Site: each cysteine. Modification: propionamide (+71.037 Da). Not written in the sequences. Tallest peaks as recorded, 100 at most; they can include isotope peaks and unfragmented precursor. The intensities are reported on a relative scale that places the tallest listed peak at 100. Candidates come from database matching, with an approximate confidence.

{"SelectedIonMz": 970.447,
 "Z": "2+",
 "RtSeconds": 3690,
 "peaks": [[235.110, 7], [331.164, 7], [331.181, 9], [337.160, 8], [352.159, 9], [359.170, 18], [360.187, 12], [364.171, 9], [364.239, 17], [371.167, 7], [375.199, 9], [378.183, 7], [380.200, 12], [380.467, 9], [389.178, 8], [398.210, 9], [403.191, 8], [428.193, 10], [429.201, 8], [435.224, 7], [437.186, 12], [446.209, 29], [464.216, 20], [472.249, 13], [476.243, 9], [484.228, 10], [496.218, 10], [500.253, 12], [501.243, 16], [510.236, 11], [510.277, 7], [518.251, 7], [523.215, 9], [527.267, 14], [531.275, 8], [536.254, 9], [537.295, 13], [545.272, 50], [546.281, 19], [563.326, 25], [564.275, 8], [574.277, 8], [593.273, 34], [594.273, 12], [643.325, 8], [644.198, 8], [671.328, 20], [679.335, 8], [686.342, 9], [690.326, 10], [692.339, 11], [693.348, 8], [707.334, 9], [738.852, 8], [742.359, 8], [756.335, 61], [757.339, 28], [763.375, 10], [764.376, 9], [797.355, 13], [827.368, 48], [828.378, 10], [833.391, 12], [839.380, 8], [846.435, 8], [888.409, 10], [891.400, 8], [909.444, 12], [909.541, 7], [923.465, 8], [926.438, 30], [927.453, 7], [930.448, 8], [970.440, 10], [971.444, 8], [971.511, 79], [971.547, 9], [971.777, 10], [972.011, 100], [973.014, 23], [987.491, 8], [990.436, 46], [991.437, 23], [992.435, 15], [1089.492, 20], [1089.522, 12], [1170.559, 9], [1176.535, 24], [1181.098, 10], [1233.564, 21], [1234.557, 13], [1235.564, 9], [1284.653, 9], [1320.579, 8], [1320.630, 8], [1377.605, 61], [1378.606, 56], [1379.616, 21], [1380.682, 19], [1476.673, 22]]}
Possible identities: {"GATFSVGSGSVYAYGVM[Oxidation]DR": "high"}
Chemical formula: C84H126N22O29S
Monoisotopic mass: 1938.8782 Da
Share of listed intensity explained: 50%
Cleavages seen: 12 of 18
Source protein: Proteasome subunit beta type-5 (PSMB5, P28074)
Location: 182-200
Species: Homo sapiens
Cleavage: one end was not made by the enzyme
Peak labels: 235.110: internal-FS; 331.164: internal-SVGS; 359.170: b4-H2O+; 435.224: internal-TFSV; 437.186: y3+; 446.209: b5-H2O+; 464.216: b5+; 472.249: y4-CH4SO+; 536.254: y4+; 545.272: b6-H2O+; 593.273: y5+; 594.273: y5+ isotope; 692.339: y6-CH4SO+; 693.348: y6-CH4SO+ isotope; 707.334: b8+; 738.852: y14++; 756.335: y6+; 757.339: y6+ isotope; 763.375: y7-CH4SO+; 764.376: y7-CH4SO+ isotope; 827.368: y7+; 828.378: y7+ isotope; 833.391: b10-H2O+; 926.438: y8-CH4SO+; 970.440: p++; 990.436: y8+; 991.437: y8+ isotope; 992.435: y8+ 2nd isotope; 1089.492: y9+; 1176.535: y10+; 1233.564: y11+; 1234.557: y11+ isotope; 1235.564: y11+ 2nd isotope; 1320.579: y12+; 1377.605: y13+; 1378.606: y13+ isotope; 1379.616: y13+ 2nd isotope; 1476.673: y14+

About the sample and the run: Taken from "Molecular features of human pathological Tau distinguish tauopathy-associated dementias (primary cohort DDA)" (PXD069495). Source species: Homo sapiens. Conditions of this sample: material: cerebral cortex; clinical group: chronic traumatic encephalopathy; extract: sarkosyl-insoluble fraction. The peptides result from digestion with trypsin. Acquisition instrument: timsTOF Pro.